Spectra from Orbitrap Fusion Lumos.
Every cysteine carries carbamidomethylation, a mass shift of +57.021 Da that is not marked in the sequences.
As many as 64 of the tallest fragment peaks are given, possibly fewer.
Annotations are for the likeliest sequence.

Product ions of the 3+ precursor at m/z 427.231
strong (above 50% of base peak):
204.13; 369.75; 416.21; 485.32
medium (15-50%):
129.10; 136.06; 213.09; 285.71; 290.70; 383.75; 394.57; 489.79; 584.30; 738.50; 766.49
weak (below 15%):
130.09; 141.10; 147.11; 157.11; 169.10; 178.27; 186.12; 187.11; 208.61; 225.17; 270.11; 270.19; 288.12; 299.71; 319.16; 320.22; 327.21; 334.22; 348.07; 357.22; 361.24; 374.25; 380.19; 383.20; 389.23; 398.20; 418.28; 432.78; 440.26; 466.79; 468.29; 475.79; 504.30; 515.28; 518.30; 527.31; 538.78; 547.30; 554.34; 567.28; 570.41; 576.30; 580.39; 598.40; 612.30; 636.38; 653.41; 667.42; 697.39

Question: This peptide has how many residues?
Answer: Number of residues: 11.

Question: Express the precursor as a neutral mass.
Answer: In daltons, 1278.671, from (m/z − 1.00728) × 3.

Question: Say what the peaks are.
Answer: y2 204.13, b4 485.32, y4 416.21, y1-H2O 129.10, parent-H3PO4(3+) 394.57, b7-H3PO4(2+) 383.75, b9-H3PO4(2+) 489.79, b5-H2O(2+) 290.70, b7-H3PO4 766.49, y6-H3PO4 584.30, int(PD) 213.09, b5(2+) 299.71, y2-H2O 186.12, y4-H2O 398.20, y1-NH3 130.09, b3 357.22, b6-H3PO4 667.42, y1 147.11, b6-H3PO4(2+) 334.22, y3 319.16, b10-H3PO4(2+) 518.30, y2-NH3 187.11, int(PDG) 270.11, b5 598.40, b9(2+) 538.78, a5 570.41, y7-H3PO4 697.39, b2 270.19, y5 515.28, b4-NH3 468.29, y4(2+) 208.61, b6(2+) 383.20, b5-H2O 580.39

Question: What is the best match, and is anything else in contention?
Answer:
  RLSKIS(+79.97)VPDGK, probability 0.99

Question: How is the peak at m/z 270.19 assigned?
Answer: Peak m/z 270.19 -> b2: the first 2 residues (RL), charge 1+.

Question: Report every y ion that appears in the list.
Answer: y1, y2, y3, y4 and y5.

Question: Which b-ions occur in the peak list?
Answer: b2, b3, b4, b5, b6 and b9.